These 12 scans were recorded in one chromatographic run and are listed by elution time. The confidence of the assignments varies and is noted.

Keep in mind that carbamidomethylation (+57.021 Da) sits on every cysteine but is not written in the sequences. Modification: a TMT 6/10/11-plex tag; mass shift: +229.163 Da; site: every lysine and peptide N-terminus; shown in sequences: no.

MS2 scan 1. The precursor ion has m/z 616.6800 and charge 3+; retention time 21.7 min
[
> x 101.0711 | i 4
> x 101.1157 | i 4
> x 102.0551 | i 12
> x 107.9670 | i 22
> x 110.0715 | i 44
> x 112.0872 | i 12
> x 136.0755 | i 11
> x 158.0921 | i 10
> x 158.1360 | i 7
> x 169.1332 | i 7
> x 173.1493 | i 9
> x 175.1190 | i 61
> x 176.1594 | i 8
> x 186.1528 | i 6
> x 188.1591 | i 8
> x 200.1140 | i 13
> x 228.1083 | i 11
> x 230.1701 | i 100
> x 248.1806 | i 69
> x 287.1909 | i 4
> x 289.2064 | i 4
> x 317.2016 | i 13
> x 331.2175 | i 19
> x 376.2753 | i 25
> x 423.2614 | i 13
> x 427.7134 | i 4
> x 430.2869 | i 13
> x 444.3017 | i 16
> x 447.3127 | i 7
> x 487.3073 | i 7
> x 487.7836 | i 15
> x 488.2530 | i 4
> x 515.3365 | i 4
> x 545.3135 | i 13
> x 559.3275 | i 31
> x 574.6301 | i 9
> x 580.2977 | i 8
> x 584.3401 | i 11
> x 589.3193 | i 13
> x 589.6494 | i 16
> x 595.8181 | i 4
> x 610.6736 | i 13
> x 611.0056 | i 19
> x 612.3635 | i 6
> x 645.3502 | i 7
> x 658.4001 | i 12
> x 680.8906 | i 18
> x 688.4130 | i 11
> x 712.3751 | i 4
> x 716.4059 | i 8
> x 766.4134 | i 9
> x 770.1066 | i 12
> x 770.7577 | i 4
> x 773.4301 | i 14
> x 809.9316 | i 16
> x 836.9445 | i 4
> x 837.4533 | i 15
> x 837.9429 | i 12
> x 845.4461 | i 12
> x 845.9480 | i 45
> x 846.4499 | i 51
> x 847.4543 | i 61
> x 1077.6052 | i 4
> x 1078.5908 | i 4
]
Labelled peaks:
101.0711: imm Q
102.0551: imm E
112.0872: imm R-NH3
158.0921: y1-NH3
175.1190: y1
230.1701: intact tag
289.2064: a1
317.2016: b1
423.2614: y5 2+
430.2869: b2
487.7836: y6 2+
488.2530: y4
559.3275: b3
595.8181: y8 2+
610.6736: parent-H2O 3+
611.0056: parent-NH3 3+
645.3502: y9 2+
658.4001: b4
680.8906: b8 2+
716.4059: b9 2+
766.4134: y11 2+
773.4301: b10 2+
837.4533: b11 2+
Proposed peptide: SLEVSEEKANQR
Estimated probability: 99%
Alternatives: n/a

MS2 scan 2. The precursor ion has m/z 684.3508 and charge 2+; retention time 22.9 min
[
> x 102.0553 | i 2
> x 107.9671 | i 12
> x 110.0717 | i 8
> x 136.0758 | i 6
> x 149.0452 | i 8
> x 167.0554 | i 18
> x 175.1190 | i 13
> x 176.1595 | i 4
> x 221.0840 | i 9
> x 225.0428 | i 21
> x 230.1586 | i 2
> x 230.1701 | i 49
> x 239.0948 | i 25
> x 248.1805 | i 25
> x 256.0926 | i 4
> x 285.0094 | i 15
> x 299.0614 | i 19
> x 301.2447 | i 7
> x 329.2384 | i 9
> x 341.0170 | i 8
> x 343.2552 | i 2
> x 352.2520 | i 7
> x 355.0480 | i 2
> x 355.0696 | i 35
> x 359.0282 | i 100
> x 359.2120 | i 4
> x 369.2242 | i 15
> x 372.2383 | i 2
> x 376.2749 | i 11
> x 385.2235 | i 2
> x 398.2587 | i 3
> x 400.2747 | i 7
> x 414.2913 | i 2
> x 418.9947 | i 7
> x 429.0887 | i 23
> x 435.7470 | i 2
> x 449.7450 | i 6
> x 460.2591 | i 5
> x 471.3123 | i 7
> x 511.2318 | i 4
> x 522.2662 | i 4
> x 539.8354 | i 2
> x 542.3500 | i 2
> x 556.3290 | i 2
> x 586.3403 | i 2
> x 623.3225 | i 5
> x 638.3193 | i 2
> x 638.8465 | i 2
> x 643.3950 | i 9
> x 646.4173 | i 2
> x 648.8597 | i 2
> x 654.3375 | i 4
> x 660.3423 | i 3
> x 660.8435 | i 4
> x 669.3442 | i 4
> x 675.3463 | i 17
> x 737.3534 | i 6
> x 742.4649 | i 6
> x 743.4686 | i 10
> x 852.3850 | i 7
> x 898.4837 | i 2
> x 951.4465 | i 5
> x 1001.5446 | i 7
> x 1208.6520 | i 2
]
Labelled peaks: none
Proposed peptide: no confident match

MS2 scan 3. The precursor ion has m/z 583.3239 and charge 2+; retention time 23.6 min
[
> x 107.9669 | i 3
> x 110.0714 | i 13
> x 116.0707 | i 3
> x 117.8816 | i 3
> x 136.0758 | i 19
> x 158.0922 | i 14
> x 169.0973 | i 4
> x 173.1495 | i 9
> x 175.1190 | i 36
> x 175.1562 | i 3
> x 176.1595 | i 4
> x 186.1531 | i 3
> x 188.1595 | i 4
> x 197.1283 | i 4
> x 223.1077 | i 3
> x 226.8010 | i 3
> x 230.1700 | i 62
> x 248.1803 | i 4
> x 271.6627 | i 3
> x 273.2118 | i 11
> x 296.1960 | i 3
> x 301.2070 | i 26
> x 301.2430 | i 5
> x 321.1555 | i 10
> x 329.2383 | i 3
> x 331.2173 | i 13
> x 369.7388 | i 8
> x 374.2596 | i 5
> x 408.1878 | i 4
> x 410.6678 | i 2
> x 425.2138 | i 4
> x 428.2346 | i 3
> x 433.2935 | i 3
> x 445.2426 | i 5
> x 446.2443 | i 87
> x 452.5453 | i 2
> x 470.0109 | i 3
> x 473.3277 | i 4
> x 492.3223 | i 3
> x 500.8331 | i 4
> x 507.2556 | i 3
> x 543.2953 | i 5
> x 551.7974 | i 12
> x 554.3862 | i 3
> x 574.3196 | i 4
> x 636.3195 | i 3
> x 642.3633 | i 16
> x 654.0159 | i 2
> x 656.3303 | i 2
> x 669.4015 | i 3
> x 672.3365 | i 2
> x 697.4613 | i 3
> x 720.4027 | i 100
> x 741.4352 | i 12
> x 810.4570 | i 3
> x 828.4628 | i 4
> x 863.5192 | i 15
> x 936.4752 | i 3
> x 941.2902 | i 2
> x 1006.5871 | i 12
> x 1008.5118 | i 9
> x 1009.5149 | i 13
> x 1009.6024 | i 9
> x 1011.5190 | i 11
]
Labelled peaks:
136.0758: imm Y
158.0922: y1-NH3
175.1190: y1
197.1283: internal PV
230.1700: intact tag
296.1960: internal PVV
321.1555: y2-NH3
331.2173: b1
408.1878: y3-NH3
425.2138: y3
428.2346: b2-H2O
446.2443: b2
507.2556: y4-NH3
543.2953: b3
574.3196: parent-H2O 2+
642.3633: b4
720.4027: y6
741.4352: b5
810.4570: b6-H2O
828.4628: b6
Proposed peptide: TDPVVSYR
Estimated probability: 98%
Alternatives: n/a

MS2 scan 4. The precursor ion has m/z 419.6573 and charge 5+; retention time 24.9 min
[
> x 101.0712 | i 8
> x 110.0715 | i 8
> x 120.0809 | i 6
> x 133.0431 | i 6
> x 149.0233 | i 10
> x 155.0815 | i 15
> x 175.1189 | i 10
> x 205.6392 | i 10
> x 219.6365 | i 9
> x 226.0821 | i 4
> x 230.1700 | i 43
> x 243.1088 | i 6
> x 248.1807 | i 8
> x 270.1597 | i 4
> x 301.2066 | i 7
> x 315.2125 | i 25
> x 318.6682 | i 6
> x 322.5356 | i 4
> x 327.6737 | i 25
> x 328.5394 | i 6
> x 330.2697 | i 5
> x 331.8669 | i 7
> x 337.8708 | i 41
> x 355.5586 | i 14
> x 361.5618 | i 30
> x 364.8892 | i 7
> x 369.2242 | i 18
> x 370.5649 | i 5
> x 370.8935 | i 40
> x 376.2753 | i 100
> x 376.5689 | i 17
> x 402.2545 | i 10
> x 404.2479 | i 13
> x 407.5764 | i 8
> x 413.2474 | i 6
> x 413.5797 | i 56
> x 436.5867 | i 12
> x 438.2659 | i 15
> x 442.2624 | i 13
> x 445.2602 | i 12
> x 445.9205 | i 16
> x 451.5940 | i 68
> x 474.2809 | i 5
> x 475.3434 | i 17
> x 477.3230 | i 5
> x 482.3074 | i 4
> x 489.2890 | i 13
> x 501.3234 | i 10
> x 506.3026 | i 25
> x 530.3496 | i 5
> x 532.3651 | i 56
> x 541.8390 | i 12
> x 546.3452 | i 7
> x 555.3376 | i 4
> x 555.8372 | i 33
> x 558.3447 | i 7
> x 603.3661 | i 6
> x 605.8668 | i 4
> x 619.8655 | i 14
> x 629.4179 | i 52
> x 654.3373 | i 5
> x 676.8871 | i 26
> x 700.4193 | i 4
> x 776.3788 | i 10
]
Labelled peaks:
101.0712: imm Q
110.0715: imm H
155.0815: internal PG
219.6365: b2 2+
230.1700: intact tag
243.1088: internal QN
270.1597: b3 2+
301.2066: b1
315.2125: y4 2+
318.6682: b4-H2O 2+
327.6737: b4 2+
337.8708: b5 3+
370.8935: b6 3+
376.2753: y1
413.5797: b7 3+
438.2659: b2
451.5940: b8 3+
475.3434: y2
489.2890: b9 3+
506.3026: b5 2+
532.3651: y3
555.8372: b6 2+
619.8655: b7 2+
629.4179: y4
654.3373: b4
676.8871: b8 2+
700.4193: internal DKVQ
Proposed peptide: AHTDKVQNLPGVK
Estimated probability: 98%
Alternatives: n/a

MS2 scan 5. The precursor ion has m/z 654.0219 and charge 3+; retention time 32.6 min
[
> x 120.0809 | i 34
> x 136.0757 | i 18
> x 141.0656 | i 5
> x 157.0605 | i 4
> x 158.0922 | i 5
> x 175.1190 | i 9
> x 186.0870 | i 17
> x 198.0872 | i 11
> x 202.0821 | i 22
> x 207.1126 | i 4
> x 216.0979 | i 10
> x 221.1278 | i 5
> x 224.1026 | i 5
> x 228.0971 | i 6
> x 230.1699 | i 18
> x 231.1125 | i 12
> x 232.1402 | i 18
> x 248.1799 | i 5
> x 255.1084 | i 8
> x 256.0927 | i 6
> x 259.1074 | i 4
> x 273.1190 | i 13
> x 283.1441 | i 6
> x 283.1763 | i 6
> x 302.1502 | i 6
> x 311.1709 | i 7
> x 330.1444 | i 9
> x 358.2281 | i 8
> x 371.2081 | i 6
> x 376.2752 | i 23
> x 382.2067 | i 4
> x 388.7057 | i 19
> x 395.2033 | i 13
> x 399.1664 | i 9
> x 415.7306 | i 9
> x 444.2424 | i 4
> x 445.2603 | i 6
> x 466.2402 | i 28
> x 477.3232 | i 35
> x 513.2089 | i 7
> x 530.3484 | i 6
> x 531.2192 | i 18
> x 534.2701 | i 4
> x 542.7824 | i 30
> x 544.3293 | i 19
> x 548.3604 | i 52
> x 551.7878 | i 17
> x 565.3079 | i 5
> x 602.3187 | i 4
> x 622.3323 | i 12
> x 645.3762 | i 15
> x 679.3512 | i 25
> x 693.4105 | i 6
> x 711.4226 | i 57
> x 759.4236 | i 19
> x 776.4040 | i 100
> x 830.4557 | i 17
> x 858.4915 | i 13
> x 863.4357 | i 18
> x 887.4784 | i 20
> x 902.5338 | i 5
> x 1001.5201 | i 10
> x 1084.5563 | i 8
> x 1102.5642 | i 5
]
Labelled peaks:
120.0809: imm F
136.0757: imm Y
230.1699: intact tag
255.1084: internal GNT-H2O
273.1190: internal GNT
358.2281: b1
376.2752: y1
445.2603: b2
477.3232: y2
530.3484: y3-H2O
544.3293: b3
548.3604: y3
645.3762: b4
693.4105: y4-H2O
711.4226: y4
759.4236: b5
830.4557: b6
858.4915: y5
887.4784: b7
1001.5201: b8
1084.5563: b9-H2O
1102.5642: b9
Proposed peptide: QSVTNAGNTFYATK
Estimated probability: 99%
Alternatives: n/a

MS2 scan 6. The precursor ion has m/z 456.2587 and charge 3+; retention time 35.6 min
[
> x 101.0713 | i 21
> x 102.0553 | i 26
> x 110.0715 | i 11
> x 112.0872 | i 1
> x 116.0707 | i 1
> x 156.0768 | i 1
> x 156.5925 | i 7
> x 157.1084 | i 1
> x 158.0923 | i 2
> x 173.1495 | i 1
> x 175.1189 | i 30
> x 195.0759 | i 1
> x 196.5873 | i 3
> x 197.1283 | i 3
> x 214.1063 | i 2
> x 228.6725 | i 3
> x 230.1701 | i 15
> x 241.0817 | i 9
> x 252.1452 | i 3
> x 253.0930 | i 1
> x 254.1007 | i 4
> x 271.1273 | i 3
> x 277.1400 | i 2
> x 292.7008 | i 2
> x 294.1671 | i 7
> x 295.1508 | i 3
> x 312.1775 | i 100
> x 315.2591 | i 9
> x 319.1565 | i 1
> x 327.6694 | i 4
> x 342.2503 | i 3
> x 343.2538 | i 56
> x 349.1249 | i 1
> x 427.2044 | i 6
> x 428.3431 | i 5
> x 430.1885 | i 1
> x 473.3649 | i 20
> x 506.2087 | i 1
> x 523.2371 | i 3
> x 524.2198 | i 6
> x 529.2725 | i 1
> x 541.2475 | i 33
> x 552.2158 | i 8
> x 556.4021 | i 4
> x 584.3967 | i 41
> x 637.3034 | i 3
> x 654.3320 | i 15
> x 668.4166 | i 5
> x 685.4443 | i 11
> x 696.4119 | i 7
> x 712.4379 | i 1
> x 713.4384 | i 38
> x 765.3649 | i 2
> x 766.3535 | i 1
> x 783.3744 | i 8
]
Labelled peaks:
101.0713: imm Q
102.0553: imm E
110.0715: imm H
112.0872: imm R-NH3
156.5925: y2 2+
157.1084: y1-H2O
158.0923: y1-NH3
175.1189: y1
214.1063: y3 2+
230.1701: intact tag
253.0930: internal DH
271.1273: y4 2+
294.1671: y2-H2O
295.1508: y2-NH3
312.1775: y2
315.2591: a1
319.1565: y5-NH3 2+
327.6694: y5 2+
343.2538: b1
427.2044: y3
428.3431: a2
523.2371: y4-H2O
524.2198: y4-NH3
541.2475: y4
556.4021: a3
584.3967: b3
637.3034: y5-NH3
654.3320: y5
685.4443: a4
696.4119: b4-NH3
713.4384: b4
765.3649: y6-H2O
766.3535: y6-NH3
783.3744: y6
Proposed peptide: LLQELNDHR
Estimated probability: 98%
Alternatives: n/a

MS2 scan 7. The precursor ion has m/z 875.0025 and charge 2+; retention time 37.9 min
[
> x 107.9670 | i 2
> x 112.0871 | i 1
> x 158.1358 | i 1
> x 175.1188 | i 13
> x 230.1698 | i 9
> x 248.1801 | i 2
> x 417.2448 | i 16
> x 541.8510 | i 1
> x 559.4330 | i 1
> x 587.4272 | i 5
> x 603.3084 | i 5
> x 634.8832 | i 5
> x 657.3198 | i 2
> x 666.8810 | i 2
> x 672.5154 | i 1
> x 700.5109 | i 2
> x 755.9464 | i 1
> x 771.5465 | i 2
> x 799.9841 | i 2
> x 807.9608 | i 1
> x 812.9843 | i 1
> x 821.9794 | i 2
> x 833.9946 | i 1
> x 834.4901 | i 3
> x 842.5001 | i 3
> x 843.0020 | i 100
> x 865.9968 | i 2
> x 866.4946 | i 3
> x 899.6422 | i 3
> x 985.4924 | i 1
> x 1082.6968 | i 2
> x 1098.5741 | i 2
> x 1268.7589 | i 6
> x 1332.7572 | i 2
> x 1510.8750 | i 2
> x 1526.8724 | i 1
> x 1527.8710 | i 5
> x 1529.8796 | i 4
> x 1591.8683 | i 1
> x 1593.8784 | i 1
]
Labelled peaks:
112.0871: imm R-NH3
175.1188: y1
230.1698: intact tag
417.2448: y3
559.4330: a1
587.4272: b1
603.3084: y5
666.8810: b8 2+
672.5154: a2
700.5109: b2
771.5465: b3
843.0020: parent-CH4SO 2+
865.9968: parent-H2O 2+
866.4946: parent-NH3 2+
985.4924: y9-CH4SO
1082.6968: b6-CH4SO
1098.5741: y10-CH4SO
1268.7589: b8-CH4SO
1332.7572: b8
Proposed peptide: KLAM[+15.9949]VEADLER
Estimated probability: 99%
Alternatives: n/a

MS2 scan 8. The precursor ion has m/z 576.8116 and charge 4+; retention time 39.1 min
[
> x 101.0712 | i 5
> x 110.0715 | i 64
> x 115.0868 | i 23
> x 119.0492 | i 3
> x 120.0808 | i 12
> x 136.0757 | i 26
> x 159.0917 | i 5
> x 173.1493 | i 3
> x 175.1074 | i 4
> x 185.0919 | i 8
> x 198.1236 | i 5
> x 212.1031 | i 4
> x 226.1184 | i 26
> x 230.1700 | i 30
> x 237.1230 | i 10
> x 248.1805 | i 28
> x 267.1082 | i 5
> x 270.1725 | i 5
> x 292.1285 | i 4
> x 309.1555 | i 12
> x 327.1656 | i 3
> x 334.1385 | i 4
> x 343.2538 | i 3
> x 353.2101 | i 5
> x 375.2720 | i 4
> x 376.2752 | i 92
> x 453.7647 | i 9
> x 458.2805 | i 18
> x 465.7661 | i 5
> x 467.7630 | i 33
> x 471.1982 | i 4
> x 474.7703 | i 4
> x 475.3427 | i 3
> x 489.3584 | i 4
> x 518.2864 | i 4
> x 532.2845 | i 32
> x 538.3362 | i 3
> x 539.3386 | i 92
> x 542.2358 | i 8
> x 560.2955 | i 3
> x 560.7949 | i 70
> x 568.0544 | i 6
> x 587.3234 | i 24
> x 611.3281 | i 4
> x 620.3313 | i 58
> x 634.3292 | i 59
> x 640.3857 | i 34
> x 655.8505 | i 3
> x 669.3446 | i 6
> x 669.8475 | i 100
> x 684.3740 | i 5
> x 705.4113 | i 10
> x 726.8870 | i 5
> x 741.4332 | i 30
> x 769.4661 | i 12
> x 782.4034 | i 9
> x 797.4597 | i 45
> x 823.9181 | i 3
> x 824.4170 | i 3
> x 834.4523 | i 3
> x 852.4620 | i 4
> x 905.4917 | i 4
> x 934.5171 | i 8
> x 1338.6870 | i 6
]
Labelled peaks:
101.0712: imm Q
110.0715: imm H
120.0808: imm F
136.0757: imm Y
198.1236: internal PQ-CO
226.1184: internal PQ
230.1700: intact tag
267.1082: internal HE
270.1725: y2 2+
309.1555: internal PQT-H2O
327.1656: internal PQT
334.1385: internal EGF
343.2538: b1
376.2752: y1
458.2805: b2
467.7630: b6 2+
471.1982: internal HEGF
474.7703: y6-H2O 2+
532.2845: b7 2+
539.3386: y2
560.7949: b8 2+
587.3234: b3
634.3292: b9 2+
640.3857: y3
669.8475: b10 2+
684.3740: b4
741.4332: y4
769.4661: a5
782.4034: b12 2+
797.4597: b5
823.9181: b13-H2O 2+
824.4170: b13-NH3 2+
852.4620: y5-NH3
934.5171: b6
1338.6870: b10
Proposed peptide: LDEPLHEGFAPQTTYK
Estimated probability: 99%
Alternatives: n/a

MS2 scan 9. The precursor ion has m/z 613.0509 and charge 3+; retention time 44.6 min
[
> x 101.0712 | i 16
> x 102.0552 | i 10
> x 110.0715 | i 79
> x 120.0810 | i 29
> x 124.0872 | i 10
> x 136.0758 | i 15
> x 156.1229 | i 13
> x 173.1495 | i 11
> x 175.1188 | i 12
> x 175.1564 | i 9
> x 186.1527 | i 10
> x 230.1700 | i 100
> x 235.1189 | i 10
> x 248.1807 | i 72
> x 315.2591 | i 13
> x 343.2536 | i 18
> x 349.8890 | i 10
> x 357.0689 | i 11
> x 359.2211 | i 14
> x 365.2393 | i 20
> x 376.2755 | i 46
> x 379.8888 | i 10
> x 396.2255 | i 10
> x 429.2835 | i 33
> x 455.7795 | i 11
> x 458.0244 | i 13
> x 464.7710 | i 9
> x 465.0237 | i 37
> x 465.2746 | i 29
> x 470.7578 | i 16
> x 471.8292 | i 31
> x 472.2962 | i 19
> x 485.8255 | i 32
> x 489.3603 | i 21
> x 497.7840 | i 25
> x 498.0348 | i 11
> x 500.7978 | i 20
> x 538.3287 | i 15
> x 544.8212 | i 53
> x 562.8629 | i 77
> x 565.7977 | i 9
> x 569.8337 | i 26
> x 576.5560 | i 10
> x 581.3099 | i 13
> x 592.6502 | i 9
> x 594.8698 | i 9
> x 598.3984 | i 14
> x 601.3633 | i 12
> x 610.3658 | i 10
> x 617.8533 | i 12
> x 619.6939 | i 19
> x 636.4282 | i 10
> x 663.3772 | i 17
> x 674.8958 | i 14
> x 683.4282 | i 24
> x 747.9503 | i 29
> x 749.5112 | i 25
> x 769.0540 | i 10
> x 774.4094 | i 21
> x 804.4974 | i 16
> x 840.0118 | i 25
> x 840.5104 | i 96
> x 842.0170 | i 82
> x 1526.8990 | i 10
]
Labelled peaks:
102.0552: imm E
120.0810: imm F
230.1700: intact tag
315.2591: a1
343.2536: b1
376.2755: y1
472.2962: b2
489.3603: y2
544.8212: b6 2+
601.3633: b7 2+
636.4282: y3
674.8958: b8 2+
683.4282: y8 2+
747.9503: y9 2+
749.5112: y4
Proposed peptide: LESGKDLFIK
Estimated probability: 99%
Alternatives: n/a

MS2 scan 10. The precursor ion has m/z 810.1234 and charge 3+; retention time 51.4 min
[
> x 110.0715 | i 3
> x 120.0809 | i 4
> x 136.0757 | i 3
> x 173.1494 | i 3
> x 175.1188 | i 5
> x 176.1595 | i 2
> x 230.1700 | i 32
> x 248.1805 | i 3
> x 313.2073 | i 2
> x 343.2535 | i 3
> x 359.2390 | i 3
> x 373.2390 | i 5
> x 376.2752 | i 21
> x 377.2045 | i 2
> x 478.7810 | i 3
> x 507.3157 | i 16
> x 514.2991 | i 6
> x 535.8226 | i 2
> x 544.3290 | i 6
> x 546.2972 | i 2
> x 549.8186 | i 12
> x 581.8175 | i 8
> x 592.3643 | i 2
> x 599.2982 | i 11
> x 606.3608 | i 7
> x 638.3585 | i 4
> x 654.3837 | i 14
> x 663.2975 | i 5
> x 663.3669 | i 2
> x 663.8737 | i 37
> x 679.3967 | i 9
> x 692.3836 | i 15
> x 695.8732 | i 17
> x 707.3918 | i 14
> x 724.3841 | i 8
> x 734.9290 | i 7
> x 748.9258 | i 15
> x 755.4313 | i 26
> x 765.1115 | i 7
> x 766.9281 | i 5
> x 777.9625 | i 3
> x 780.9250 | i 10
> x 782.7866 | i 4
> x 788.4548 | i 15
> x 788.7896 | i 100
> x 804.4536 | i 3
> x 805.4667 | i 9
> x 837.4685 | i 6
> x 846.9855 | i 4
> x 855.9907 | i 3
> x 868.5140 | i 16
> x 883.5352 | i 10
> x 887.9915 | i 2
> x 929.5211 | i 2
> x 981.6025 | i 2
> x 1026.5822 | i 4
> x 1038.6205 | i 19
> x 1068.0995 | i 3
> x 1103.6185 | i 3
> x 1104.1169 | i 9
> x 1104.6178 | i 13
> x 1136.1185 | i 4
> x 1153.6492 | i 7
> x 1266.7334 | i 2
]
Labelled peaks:
120.0809: imm F
230.1700: intact tag
376.2752: y1
377.2045: b1
507.3157: y2
544.3290: internal DKA
546.2972: b6 2+
581.8175: b7 2+
599.2982: b4-CH4SO
638.3585: b8 2+
654.3837: y3
663.2975: b4
695.8732: b9 2+
724.3841: b10 2+
755.4313: y4
780.9250: b11 2+
788.7896: parent-CH4SO 3+
804.4536: parent-NH3 3+
837.4685: b12 2+
868.5140: y5
883.5352: y12 2+
887.9915: b13 2+
981.6025: y6
1026.5822: y15 2+
1038.6205: y7
1153.6492: y8
1266.7334: y9
Proposed peptide: M[+15.9949]NGDKAAIDGIITFMK
Estimated probability: 99%
Alternatives: n/a

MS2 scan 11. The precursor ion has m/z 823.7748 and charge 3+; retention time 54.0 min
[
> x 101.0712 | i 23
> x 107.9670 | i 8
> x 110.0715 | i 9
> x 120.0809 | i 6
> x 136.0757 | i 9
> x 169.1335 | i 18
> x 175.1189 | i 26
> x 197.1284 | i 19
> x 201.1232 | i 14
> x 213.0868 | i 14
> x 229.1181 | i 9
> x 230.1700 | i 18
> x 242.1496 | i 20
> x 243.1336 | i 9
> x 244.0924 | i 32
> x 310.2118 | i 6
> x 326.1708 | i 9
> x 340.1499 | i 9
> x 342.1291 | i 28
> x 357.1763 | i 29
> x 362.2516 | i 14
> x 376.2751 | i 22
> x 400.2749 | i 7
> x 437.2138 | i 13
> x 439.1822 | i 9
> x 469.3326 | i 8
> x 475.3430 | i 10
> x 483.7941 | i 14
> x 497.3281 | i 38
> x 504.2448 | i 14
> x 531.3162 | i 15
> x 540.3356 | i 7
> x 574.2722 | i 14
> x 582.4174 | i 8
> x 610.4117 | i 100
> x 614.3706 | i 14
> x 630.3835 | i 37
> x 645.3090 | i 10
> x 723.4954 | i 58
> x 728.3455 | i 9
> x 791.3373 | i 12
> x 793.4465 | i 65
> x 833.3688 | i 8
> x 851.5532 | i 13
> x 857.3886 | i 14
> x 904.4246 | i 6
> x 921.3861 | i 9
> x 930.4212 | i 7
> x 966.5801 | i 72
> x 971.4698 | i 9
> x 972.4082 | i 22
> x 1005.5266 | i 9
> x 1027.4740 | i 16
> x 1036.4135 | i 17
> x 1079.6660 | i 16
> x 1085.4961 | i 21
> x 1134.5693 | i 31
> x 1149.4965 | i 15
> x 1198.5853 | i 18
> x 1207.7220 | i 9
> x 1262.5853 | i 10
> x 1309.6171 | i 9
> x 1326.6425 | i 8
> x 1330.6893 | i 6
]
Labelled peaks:
101.0712: imm Q
110.0715: imm H
120.0809: imm F
175.1189: y1
230.1700: intact tag
357.1763: internal LQD
437.2138: y3
469.3326: a3
497.3281: b3
574.2722: y4
582.4174: a4
610.4117: b4
645.3090: y5
723.4954: b5
728.3455: y6-CH4SO
851.5532: b6
857.3886: y7-CH4SO
921.3861: y7
966.5801: b7
1036.4135: y8
1079.6660: b8
1085.4961: y9-CH4SO
1149.4965: y9
1198.5853: y10-CH4SO
1207.7220: b9
1262.5853: y10
1326.6425: y11-CH4SO
Proposed peptide: GPILLQDIQLLDEM[+15.9949]AHFDR
Estimated probability: 90%
Alternatives: n/a

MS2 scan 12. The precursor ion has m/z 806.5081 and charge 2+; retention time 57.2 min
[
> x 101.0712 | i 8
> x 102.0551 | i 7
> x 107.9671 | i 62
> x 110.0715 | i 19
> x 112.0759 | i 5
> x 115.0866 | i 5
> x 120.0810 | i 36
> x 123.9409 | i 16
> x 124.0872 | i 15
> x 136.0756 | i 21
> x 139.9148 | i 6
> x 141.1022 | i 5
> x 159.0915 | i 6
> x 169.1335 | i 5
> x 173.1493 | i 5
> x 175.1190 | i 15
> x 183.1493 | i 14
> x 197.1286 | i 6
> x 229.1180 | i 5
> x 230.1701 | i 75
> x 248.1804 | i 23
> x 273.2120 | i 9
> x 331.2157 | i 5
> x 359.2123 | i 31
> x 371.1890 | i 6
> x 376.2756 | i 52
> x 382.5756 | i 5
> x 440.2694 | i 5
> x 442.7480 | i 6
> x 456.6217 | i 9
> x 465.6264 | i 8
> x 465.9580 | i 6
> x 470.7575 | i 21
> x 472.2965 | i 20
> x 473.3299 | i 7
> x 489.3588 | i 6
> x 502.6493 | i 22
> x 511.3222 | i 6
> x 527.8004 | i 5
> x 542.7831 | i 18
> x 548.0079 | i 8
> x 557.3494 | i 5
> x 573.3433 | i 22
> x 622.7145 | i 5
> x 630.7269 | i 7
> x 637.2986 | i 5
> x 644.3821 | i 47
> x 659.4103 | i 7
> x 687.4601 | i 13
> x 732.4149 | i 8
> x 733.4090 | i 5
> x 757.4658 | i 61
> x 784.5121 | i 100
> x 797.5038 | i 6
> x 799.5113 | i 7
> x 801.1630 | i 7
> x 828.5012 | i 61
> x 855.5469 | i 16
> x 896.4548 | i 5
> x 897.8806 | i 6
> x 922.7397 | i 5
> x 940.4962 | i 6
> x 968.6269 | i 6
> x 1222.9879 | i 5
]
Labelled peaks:
102.0551: imm E
230.1701: intact tag
331.2157: a1
359.2123: b1
376.2756: y1
472.2965: b2
489.3588: y2
573.3433: b3
644.3821: b4
687.4601: y4
757.4658: b5
784.5121: y5
797.5038: parent-H2O 2+
828.5012: b6
855.5469: y6
968.6269: y7
Proposed peptide: EITALAPPTIK
Estimated probability: 99%
Alternatives: n/a

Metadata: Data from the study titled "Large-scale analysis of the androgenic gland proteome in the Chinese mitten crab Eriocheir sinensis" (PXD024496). The sample is from Eriocheir sinensis. The sample was digested using trypsin. Run on Q Exactive HF, fragmented with HCD.